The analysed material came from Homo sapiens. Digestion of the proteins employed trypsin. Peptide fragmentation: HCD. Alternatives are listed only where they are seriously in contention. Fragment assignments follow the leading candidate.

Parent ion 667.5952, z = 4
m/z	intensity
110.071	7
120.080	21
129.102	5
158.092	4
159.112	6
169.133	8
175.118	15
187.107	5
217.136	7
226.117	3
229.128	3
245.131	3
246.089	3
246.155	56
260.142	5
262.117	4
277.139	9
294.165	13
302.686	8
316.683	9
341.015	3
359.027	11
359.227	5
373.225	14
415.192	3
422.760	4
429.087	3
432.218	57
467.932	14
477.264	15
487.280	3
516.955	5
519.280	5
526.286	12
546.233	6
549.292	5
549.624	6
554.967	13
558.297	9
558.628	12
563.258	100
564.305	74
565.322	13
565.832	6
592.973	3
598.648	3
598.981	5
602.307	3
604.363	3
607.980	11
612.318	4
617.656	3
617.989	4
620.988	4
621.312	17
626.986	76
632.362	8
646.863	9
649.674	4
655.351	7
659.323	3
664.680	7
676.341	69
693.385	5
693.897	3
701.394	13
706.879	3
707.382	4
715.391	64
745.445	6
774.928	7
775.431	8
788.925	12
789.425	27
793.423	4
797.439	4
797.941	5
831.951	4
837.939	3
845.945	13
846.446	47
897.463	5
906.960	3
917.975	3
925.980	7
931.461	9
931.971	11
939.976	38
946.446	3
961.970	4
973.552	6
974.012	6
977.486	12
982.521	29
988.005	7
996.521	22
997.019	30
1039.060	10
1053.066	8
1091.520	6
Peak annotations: imm(H) = 110.07 | imm(F) = 120.08 | y1-NH3 = 158.09 | y1 = 175.12 | b3-H2O++ = 187.11 | internal-LM-CO = 217.14 | internal-PQ = 226.12 | y2-NH3 = 229.13 | internal-LM = 245.13 | internal-NM = 246.09 | y2 = 246.16 | b4++ = 260.14 | internal-FN = 262.12 | b2-NH3 = 277.14 | b2 = 294.17 | b5++ = 316.68 | b6++ = 373.23 | y4-NH3 = 415.19 | b7++ = 422.76 | y4 = 432.22 | b11+++ = 477.26 | b8++ = 487.28 | b4 = 519.28 | b12+++ = 526.29 | y5-NH3 = 546.23 | y5 = 563.26 | b13+++ = 564.31 | a5 = 604.36 | b14+++ = 607.98 | b15+++ = 626.99 | b5 = 632.36 | b10++ = 646.86 | b16+++ = 664.68 | y6 = 676.34 | b11-NH3++ = 706.88 | b11-NH3++ M+1 = 707.38 | b11++ = 715.39 | b6 = 745.45 | b12++ = 788.93 | y7 = 789.43 | b13++ = 845.95 | y8 = 846.45 | b15-NH3++ = 931.46 | b15-NH3++ M+1 = 931.97 | b15++ = 939.98 | y16++ = 961.97 | b8 = 973.55 | y9 = 977.49 | b16-NH3++ = 988.01 | b16++ = 996.52 | b16++ M+1 = 997.02 | b17++ = 1053.07 | y10 = 1091.52
Proposed sequence: HRPQLLVERYHFNMGLLMGEAR (confident)
Molecular formula: C118H187N37O30S2; Calculated monoisotopic mass: 2666.3686 Da; Precursor mass error: -6.3 ppm; From protein: Glutamine--tRNA ligase (QARS1, P47897); Observed mass: 2666.352 Da